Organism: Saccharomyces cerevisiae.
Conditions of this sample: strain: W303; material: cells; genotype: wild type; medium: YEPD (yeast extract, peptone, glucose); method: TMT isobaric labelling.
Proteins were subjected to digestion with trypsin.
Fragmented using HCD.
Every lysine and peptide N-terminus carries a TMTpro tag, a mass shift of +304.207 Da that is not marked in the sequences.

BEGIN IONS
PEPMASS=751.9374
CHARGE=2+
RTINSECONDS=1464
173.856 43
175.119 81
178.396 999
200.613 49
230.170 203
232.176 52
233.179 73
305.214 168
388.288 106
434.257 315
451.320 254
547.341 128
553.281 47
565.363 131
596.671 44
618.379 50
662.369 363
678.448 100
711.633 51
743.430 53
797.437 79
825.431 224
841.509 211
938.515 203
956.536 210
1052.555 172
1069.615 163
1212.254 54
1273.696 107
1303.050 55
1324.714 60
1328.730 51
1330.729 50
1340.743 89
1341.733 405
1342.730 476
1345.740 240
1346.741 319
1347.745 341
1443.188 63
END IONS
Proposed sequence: EIDYLNK (prob. 99%)
Formula: C56[13C]14H113N11[15N]4O20 | Calculated monoisotopic mass: 1501.8637 Da | Error: -2.3 ppm | Intensity explained: 40% | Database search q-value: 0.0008 | Measured neutral mass: 1501.860 Da | Order taken from the database: none
Fragment matches: 451.320: y1 | 565.363: y2 | 678.448: y3 | 841.509: y4 | 956.536: y5 | 1069.615: y6 | 434.257: b1 | 547.341: b2 | 662.369: b3 | 825.431: b4 | 938.515: b5 | 1052.555: b6 | 797.437: a4 | 743.430: precursor-NH3(2+) | 305.214: whole tag